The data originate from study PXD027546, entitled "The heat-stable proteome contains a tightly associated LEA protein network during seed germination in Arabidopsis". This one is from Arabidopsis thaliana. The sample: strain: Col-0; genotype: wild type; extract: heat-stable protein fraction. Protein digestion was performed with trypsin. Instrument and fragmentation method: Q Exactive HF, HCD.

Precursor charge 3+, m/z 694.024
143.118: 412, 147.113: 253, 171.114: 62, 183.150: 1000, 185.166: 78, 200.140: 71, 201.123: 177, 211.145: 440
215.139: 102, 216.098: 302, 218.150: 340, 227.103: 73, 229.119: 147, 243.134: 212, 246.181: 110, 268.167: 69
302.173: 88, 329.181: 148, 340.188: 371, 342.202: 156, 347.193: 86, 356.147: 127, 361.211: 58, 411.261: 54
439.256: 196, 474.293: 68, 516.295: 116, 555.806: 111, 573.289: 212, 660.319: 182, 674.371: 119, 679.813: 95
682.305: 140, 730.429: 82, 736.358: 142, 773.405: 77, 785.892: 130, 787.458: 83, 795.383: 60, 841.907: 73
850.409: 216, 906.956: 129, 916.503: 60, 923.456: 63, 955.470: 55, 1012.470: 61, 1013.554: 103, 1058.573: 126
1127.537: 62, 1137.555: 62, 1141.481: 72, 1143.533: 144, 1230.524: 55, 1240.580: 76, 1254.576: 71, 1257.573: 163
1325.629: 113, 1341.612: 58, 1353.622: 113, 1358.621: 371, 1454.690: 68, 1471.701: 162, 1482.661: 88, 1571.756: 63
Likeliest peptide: no confident match